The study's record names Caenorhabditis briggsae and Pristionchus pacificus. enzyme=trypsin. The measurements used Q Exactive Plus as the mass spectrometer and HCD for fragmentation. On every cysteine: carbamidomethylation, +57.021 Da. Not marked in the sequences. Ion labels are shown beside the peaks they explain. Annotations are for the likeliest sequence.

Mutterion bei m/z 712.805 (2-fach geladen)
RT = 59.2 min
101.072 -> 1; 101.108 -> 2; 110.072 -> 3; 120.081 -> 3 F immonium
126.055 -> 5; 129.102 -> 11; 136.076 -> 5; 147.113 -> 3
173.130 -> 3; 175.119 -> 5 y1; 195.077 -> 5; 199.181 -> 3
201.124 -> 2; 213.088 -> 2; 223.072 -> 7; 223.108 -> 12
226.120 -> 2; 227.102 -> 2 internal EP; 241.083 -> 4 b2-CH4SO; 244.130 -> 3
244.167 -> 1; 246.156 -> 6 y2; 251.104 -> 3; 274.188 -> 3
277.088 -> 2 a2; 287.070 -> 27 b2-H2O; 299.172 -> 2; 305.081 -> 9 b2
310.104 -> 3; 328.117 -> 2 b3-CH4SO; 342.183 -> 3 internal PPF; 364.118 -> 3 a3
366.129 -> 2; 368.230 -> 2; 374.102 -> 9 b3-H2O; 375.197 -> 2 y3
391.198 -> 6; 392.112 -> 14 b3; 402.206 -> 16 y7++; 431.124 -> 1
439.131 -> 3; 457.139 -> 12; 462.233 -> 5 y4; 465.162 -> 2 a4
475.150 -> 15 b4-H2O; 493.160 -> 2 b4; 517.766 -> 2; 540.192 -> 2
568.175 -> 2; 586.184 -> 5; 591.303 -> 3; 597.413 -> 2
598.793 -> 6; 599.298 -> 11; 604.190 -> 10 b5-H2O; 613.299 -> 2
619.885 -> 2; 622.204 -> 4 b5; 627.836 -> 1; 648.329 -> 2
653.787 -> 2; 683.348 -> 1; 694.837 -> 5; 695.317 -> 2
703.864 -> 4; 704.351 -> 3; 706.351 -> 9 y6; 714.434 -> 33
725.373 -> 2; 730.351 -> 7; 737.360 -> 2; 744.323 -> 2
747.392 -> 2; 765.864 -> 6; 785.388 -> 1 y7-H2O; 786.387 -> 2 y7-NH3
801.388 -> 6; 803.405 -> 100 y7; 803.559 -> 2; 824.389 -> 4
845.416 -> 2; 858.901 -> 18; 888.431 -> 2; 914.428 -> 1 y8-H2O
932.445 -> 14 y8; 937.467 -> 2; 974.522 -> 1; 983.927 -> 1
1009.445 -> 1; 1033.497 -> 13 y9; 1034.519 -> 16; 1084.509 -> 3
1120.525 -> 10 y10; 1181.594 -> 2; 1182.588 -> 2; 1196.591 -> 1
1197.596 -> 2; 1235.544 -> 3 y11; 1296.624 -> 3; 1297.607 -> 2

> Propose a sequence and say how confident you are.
{"(ac)-M(ox)DSTEPPFSEAR": "90%"}

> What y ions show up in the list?
y1, y2, y3, y4, y6, y7, y8, y9, y10 and y11.